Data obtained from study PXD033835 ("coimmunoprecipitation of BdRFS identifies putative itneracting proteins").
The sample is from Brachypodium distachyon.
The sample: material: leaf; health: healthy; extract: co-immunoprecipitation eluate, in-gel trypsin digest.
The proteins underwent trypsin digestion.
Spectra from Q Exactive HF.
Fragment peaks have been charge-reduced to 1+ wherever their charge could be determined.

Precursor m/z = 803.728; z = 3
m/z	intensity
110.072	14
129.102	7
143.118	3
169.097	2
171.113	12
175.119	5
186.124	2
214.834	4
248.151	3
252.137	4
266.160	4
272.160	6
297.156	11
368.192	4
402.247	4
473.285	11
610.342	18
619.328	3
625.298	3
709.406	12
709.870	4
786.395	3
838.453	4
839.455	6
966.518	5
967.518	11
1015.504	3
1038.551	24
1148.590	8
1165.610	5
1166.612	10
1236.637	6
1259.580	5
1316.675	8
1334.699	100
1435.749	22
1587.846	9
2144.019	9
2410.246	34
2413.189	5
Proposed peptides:
  HKGTFETIHVEDAQGHQFATR (confidence 60%)
Measured neutral mass: 2408.162 Da
Peak assignments:
110.072	14	Imm-H
129.102	7	none
143.118	3	none
169.097	2	none
171.113	12	none
175.119	5	y1
186.124	2	none
214.834	4	none
248.151	3	b2-H2O
252.137	4	none
266.160	4	b2
272.160	6	none
297.156	11	none
368.192	4	none
402.247	4	none
473.285	11	none
610.342	18	none
619.328	3	none
625.298	3	none
709.406	12	none
709.870	4	none
786.395	3	none
838.453	4	none
839.455	6	none
966.518	5	none
967.518	11	none
1015.504	3	y9
1038.551	24	none
1148.590	8	none
1165.610	5	none
1166.612	10	none
1236.637	6	none
1259.580	5	y11
1316.675	8	none
1334.699	100	none
1435.749	22	none
1587.846	9	none
2144.019	9	y19
2410.246	34	none
2413.189	5	none